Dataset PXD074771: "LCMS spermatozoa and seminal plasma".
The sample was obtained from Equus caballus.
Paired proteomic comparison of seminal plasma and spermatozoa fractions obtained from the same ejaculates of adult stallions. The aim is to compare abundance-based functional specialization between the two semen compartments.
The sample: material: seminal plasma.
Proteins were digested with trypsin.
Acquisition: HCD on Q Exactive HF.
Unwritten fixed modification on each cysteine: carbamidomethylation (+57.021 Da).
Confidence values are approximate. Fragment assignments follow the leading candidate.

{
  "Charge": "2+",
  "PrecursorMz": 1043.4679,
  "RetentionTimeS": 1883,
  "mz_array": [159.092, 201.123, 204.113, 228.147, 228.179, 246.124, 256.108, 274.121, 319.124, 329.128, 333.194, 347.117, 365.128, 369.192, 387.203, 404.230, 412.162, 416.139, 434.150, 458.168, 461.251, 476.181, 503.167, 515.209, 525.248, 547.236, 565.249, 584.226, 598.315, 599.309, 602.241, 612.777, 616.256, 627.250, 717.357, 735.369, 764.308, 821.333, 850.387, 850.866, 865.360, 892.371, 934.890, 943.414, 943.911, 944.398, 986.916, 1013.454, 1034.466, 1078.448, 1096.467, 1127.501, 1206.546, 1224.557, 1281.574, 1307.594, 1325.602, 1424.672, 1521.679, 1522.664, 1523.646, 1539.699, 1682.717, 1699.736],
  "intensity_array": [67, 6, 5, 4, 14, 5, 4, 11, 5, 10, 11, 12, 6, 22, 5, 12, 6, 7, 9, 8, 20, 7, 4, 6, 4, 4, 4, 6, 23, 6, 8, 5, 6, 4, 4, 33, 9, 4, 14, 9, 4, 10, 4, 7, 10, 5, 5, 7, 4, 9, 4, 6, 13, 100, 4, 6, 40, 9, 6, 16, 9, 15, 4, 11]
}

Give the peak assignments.
333.194 -> y2 +WK | 404.230 -> y3 +A | 461.251 -> y4 +G | 598.315 -> y5 +H | 735.369 -> y6 +H | 850.387 -> y7 +D | 1013.454 -> y8 +Y | 1127.501 -> y9 +N | 1224.557 -> y10 +P | 612.777 -> y10++ | 1325.602 -> y11 +T | 1424.672 -> y12 +V | 1539.699 -> y13 +S(fo) | 1699.736 -> y14 +C | 943.414 -> y15++ +W | 986.916 -> y16++ +S | 201.123 -> b2 +IS | 387.203 -> b3 +W | 547.236 -> b4 +C | 1682.717 -> b14 | 1206.546 -> y10-H2O | 1307.594 -> y11-H2O | 1521.679 -> y13-H2O | 1522.664 -> y13-NH3 | 934.890 -> y15-NH3++ | 369.192 -> b3-H2O | 1034.466 -> p-H2O++ | 246.124 -> internal SW-CO | 256.108 -> internal SW-H2O | 274.121 -> internal SW | 319.124 -> internal WC-CO | 347.117 -> internal WC | 416.139 -> internal SWC-H2O | 434.150 -> internal SWC | 476.181 -> internal CS(fo)VT | 627.250 -> internal PNYDH | 764.308 -> internal PNYDHH | 159.092 -> imm. W | 943.911 -> y15++ iso1

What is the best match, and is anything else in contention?
ISWCS(fo)VTPNYDHHGAWK (prob. 0.90)

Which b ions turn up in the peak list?
b2, b3, b4 and b14.

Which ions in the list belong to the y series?
y2, y3, y4, y5, y6, y7, y8, y9, y10, y11, y12, y13, y14, y15 and y16.